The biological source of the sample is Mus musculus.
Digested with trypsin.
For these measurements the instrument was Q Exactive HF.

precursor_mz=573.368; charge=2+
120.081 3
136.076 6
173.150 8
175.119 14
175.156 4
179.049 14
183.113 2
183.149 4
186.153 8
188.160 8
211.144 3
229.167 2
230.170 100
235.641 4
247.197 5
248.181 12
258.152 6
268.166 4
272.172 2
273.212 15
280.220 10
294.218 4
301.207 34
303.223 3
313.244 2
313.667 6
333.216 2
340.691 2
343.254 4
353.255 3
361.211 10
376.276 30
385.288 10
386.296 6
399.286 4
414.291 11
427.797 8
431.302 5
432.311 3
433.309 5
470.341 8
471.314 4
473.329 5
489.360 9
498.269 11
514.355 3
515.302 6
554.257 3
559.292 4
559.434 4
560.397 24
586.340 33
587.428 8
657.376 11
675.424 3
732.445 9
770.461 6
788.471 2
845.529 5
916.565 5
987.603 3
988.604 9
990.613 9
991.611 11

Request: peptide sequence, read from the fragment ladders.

The precursor at m/z 573.368 with charge 2+ has a neutral mass of 1144.721 Da.

Here is the y series, read from the C-terminus and starting from water plus a proton (19.018):
y1 376.276: +357.258 = K(+229.16)
y2 489.360: +113.084 = L/I
y3 560.397: +71.037 = A
y4 675.424: +115.027 = a mass that would fit D
y5 732.445: +57.021 = G
y6 845.529: +113.084 = L/I
From the last y ion up to MH+: 300.20 = A with the terminal +229.16

b-ion series, N-terminus onward, starting at 1.007 (a proton):
b1 301.207: +300.200 = A with the terminal +229.16
b2 414.291: +113.084 = L/I
b3 471.314: +57.023 = G
b4 586.340: +115.026 = a mass that would fit D
b5 657.376: +71.036 = A
b6 770.461: +113.085 = L/I
MH+ minus water minus the last b ion: 357.26 = K(+229.16)

Partial sequence: [TMT6plex]-ALG[115.026 Da]ALK[TMT6plex]. Leu and Ile weigh the same, so both are written L.

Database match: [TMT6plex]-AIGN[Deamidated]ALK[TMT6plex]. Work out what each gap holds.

Gap 115.026 -> N[Deamidated] (115.027)
The peptide's calculated mass is 1144.722 Da.

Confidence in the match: 99%
Fragment ions: 230.170 (cleaved tag); 273.212 (a1); 301.207 (b1); 376.276 (y1); 386.296 (a2); 414.291 (b2); 471.314 (b3); 489.360 (y2); 560.397 (y3); 586.340 (b4); 657.376 (b5); 675.424 (y4); 732.445 (y5); 770.461 (b6); 845.529 (y6)